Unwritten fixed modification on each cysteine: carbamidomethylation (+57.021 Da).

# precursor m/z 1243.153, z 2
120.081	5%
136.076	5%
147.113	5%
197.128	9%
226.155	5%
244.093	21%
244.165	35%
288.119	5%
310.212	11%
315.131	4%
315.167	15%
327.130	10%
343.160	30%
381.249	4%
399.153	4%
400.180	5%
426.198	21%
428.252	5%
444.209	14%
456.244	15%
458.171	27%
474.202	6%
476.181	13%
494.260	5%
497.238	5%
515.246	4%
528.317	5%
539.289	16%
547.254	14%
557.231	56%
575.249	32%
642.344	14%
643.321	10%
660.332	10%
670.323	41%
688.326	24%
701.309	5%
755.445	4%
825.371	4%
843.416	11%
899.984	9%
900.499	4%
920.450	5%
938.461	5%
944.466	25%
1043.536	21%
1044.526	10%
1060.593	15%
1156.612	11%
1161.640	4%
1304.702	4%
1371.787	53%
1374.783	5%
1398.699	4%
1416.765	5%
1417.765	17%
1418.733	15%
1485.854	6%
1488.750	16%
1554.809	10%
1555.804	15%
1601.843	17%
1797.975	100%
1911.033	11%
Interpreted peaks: 147.113 = y1 +K | 244.165 = y2 +P | 528.317 = y5 +QGV | 843.416 = y8 +GEE | 944.466 = y9 +T | 1043.536 = y10 +V | 1156.612 = y11 +I | 1488.750 = y14 +ANF | 1601.843 = y15 +L | 1797.975 = y17 +PV | 1911.033 = y18 +I | 476.181 = b5 | 575.249 = b6 +V | 688.326 = b7 +I | 226.155 = y2-H2O | 1060.593 = y21-H2O^2+ | 458.171 = b5-H2O | 557.231 = b6-H2O | 670.323 = b7-H2O | 547.254 = a6 | 197.128 = internal PV | 244.093 = internal N[Deamidated]GA | 288.119 = internal TGE | 310.212 = internal VIP | 315.131 = internal EQG | 343.160 = internal N[Deamidated]GAV | 381.249 = internal AVIP | 120.081 = Imm-F
Leading candidate: TMN[Deamidated]GAVIPVLANFIVTGEEQGVPK
Chance of being right: 99%
Modifications: deamidation on N3
Chemical formula: C111H181N27O35S
Bond coverage: 12 of 23
From protein: Methylmalonyl-CoA mutase, mitochondrial (MMUT, P22033)
Residues: 187-210
Protein's organism: Homo sapiens
Measured neutral mass: 2484.291 Da

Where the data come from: The sample originates from Homo sapiens. The sample: method: Q Exactive, LC-MS/MS. Fragmentation | HCD.